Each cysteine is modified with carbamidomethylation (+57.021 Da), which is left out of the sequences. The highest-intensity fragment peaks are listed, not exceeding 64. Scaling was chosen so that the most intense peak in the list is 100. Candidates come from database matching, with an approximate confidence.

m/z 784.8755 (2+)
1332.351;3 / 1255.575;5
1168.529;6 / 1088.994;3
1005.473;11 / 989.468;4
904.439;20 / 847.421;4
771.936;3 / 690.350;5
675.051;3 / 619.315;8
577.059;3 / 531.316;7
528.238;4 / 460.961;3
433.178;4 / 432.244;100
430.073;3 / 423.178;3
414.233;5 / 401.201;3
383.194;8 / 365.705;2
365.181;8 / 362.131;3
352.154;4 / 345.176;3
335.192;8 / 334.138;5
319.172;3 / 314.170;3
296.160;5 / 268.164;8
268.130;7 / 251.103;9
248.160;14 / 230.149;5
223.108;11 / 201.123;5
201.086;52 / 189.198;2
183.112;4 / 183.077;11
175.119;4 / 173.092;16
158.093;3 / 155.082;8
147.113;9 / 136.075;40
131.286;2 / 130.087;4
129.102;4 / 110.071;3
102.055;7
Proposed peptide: EAISYTGSNDVPSTK [high]
Modifications: none; Calculated monoisotopic mass: 1567.7366 Da; Mass error: -0.1 ppm; Intensity explained: 77%; Backbone bonds with an ion: 11 of 14; Measured neutral mass: 1567.736 Da; Residues the ladder does not order: E1-A2, S8-D10
Interpreted peaks:
- a1, 102.055
- y1-H2O, 129.102
- y1-NH3, 130.087
- Imm-Y, 136.075
- y1, 147.113
- a2, 173.092
- b2-H2O, 183.077
- int. IS-H2O, 183.112
- b2, 201.086
- int. IS, 201.123
- int. SY-CO, 223.108
- y2-H2O, 230.149
- y2, 248.160
- int. SY, 251.103
- b3-H2O, 296.160
- b3, 314.170
- y3, 335.192
- b4-H2O, 383.194
- b4, 401.201
- y4-H2O, 414.233
- y4, 432.244
- y5, 531.316
- y8, 847.421
- y9, 904.439
- y10, 1005.473
- y11, 1168.529
- y12, 1255.575

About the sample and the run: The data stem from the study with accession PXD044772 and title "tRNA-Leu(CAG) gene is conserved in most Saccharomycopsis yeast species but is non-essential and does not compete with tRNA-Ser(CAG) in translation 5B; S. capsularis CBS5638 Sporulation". The sample is from Saccharomycopsis capsularis. Sample details: strain: CBS5638; material: cells; treatment: sporulation; time: 24 days; medium: YM agar. For digestion, trypsin was used. Acquisition was done on Q Exactive. Where isotope peaks gave a fragment's charge, it was converted to its singly charged m/z.